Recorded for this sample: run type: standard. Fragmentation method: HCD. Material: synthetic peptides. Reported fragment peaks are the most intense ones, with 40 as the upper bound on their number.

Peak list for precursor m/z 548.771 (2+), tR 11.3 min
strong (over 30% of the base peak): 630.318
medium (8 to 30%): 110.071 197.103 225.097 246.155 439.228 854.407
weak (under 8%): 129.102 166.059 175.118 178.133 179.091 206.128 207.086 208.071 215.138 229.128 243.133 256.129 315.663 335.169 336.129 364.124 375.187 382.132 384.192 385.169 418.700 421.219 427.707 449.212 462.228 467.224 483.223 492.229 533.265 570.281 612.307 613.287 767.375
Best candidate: LESHPASEAR, 0.99
Modifications: none
Molecular formula: C45H73N15O17
Calculated mass: 1095.5309 Da
Cleavages seen: 8 of 9
Measured neutral mass: 1095.527 Da
Order not fixed by the main ion series: S7-E8
Annotation: {"175.118": "y1 +R", "246.155": "y2 +A", "462.228": "y4 +SE", "533.265": "y5 +A", "630.318": "y6 +P", "315.663": "y6²⁺", "767.375": "y7 +H", "384.192": "y7²⁺", "854.407": "y8 +S", "427.707": "y8²⁺", "492.229": "y9²⁺ +E", "243.133": "b2 +LE", "467.224": "b4 +SH", "229.128": "y2-NH3", "612.307": "y6-H2O", "613.287": "y6-NH3", "375.187": "y7-H2O²⁺", "418.700": "y8-H2O²⁺", "483.223": "y9-H2O²⁺", "449.212": "b4-H2O", "215.138": "a2", "439.228": "a4", "197.103": "int. SH-CO", "207.086": "int. SH-H2O", "225.097": "int. SH", "256.129": "int. PAS", "385.169": "int. PASE", "110.071": "imm(H)"}